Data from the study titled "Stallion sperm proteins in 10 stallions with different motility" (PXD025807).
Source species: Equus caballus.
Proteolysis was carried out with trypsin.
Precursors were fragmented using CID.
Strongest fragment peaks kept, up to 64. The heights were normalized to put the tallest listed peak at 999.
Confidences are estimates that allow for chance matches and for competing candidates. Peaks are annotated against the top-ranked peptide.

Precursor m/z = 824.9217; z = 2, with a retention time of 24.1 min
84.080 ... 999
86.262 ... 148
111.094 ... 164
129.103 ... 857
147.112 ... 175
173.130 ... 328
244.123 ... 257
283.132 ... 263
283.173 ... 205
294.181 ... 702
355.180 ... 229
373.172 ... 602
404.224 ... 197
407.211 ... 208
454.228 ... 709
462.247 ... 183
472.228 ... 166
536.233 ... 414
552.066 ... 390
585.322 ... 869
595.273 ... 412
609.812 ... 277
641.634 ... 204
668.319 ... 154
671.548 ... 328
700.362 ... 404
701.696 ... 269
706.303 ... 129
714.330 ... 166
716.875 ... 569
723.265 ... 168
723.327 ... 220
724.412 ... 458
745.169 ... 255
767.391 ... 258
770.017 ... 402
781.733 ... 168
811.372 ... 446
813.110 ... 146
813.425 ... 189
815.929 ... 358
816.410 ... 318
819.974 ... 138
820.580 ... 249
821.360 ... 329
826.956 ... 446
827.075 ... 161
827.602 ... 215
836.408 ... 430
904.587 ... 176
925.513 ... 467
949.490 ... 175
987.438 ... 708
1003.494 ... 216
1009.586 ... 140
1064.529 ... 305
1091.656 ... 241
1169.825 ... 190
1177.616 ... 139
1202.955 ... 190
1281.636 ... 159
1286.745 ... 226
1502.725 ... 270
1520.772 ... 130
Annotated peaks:
imm. K-17	84.080
b5	585.322
y1-18	129.103
b4-18	454.228
y2	294.181
b3	373.172
y7	836.408
y5	595.273
b6	700.362
precursor-18^2	815.929
precursor-17^2	816.410
y9	1064.529
b13	1502.725
y6	723.327
b7	813.425
y8	949.490
y1	147.112
b11-17	1281.636
y10	1177.616
y13	1520.772
y6-17	706.303
Call: KEDVLDIIQDEGFK [99%]
Molecular formula: C73H117N17O26 | Calculated monoisotopic mass: 1647.8356 Da | Intensity explained: 43% | Bond coverage: 10 of 13 | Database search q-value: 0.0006 | From protein: Thioredoxin domain-containing protein 3 (NME8, F7A1E6) | Location: 326-339 | Measured neutral mass: 1647.829 Da